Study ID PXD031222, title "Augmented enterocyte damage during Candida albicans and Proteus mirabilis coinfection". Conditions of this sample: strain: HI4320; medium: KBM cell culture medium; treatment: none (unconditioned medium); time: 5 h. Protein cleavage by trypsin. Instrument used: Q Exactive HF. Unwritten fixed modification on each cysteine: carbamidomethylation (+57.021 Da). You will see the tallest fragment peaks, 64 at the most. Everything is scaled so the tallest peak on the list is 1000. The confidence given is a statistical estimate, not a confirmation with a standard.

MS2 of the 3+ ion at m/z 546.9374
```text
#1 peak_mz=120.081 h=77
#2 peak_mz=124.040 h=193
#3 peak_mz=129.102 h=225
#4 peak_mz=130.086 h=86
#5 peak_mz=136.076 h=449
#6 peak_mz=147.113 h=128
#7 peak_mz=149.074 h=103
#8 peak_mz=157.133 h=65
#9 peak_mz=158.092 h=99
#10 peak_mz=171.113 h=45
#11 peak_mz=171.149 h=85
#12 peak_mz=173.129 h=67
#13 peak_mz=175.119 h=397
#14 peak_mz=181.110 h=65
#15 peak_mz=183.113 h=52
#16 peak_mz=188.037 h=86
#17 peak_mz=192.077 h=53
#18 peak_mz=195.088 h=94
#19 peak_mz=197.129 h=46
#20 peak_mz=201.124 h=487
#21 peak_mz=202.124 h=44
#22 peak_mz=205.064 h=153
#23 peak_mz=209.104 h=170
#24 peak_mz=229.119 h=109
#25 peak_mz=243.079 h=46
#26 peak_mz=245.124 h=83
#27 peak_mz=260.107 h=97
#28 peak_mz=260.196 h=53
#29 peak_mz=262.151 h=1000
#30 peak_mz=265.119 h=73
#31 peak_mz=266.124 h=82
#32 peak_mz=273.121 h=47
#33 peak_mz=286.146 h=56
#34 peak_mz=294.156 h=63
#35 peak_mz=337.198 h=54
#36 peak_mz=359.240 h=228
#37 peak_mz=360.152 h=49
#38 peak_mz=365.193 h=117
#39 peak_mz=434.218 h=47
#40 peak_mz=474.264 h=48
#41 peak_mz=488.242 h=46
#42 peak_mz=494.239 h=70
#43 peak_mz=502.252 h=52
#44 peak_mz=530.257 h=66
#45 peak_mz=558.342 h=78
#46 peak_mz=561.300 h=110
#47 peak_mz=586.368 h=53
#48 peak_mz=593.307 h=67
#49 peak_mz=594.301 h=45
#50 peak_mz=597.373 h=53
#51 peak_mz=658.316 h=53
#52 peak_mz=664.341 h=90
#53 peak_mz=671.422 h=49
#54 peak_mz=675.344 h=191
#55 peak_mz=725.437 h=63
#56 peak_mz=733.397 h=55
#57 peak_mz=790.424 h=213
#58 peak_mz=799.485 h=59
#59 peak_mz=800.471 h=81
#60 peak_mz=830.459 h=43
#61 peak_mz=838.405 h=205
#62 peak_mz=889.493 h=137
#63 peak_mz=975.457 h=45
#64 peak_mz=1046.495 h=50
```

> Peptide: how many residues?
The peptide has 15 residues.

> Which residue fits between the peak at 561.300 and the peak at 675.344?
The distance between the peaks is 114.044, which fits the residue mass of asparagine (N), 114.043.

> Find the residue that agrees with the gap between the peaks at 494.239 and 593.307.
Difference 99.068, in line with valine (V) (residue mass 99.068).

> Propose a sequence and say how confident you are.
DLAHGVAHYNSDALR, 0.99

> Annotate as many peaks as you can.
175.119 (y1 +R), 359.240 (y3 +AL), 474.264 (y4 +D), 561.300 (y5 +S), 675.344 (y6 +N), 838.405 (y7 +Y), 975.457 (y8 +H), 1046.495 (y9 +A), 229.119 (b2 +DL), 494.239 (b5 +AHG), 593.307 (b6 +V), 664.341 (b7 +A), 158.092 (y1-NH3), 658.316 (y6-NH3), 201.124 (a2), 266.124 (AHG internal), 294.156 (HGV internal), 365.193 (AHGV internal), 136.076 (Imm-Y)

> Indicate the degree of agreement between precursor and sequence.
That is an error of -0.4 ppm, since the calculated m/z is 546.9376.

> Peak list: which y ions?
y1, y3, y4, y5, y6, y7, y8 and y9.